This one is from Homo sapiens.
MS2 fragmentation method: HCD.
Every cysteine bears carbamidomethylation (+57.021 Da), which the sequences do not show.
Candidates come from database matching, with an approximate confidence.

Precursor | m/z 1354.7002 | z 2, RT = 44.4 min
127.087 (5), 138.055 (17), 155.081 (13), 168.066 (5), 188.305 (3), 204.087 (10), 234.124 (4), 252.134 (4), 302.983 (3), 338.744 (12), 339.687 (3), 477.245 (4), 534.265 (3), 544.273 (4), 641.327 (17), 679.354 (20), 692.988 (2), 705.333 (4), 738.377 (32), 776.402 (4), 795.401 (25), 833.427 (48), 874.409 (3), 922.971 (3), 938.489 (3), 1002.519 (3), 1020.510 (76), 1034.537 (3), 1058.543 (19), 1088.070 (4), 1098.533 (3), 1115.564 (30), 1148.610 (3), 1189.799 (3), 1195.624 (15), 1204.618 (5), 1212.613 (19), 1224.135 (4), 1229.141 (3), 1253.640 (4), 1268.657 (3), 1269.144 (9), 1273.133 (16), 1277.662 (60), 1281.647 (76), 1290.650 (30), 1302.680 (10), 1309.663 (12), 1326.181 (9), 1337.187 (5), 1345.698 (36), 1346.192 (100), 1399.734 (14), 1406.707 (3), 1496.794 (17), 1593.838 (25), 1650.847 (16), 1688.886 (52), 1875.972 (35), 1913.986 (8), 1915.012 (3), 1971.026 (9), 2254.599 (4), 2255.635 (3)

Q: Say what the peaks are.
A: 127.087: a2 | 155.081: b2 | 234.124: b3-H2O | 252.134: b3 | 477.245: b5 | 534.265: b6 | 544.273: y5 | 641.327: y6 | 705.333: b8 | 738.377: y7 | 795.401: y8 | 833.427: b9 | 938.489: y19++ | 1020.510: y10 | 1034.537: b22++ | 1058.543: b11 | 1088.070: y22++ | 1098.533: b12-NH3 | 1115.564: b12 | 1148.610: y11 | 1195.624: b25++ | 1212.613: b13 | 1224.135: b26++ | 1229.141: y25++ | 1268.657: y26-H2O++ | 1269.144: y26-NH3++ | 1273.133: b27-NH3++ | 1277.662: y26++ | 1281.647: b27++ | 1302.680: y13 | 1309.663: b14 | 1326.181: y27++ | 1345.698: prec-H2O++ | 1346.192: prec-NH3++ | 1399.734: y14 | 1406.707: b15 | 1496.794: y15 | 1593.838: y16 | 1650.847: y17 | 1688.886: b18 | 1875.972: y19 | 1913.986: b20 | 1971.026: b21

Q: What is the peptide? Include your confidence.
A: GPPPQGGNKPQGPPPPGKPQGPPPQGDK (very high, 99%)

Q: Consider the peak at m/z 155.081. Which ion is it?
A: Ion: b2. m/z: 155.081. Corresponds to the first 2 residues (GP), charge 1+.

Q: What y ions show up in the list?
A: y5, y6, y7, y8, y10, y11, y13, y14, y15, y16, y17, y19, y22, y25, y26 and y27.